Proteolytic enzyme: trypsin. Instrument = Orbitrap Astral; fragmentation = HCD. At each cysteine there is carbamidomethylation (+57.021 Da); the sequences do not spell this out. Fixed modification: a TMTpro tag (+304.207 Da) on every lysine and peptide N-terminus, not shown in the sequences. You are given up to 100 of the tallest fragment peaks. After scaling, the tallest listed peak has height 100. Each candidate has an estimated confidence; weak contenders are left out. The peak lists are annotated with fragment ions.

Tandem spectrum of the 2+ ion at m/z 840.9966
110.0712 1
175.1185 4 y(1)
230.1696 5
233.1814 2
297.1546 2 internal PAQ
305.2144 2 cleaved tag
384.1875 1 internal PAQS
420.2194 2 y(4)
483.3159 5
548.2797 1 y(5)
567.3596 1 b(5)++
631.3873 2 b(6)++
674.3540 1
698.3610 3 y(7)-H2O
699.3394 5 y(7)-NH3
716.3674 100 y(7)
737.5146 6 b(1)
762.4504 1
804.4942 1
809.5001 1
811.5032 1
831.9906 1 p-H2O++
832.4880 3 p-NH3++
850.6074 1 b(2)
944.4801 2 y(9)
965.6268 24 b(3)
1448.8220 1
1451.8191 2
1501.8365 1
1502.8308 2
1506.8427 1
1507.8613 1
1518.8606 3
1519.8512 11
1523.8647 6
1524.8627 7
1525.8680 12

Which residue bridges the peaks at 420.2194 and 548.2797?
Observed difference: 128.0603. Matching residue: glutamine (Q). Residue mass: 128.0586.

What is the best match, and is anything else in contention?
KLDPAQSASR [confident, 99%]

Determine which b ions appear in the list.
b1, b2, b3, b5 and b6.

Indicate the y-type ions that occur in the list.
y1, y4, y5, y7 and y9.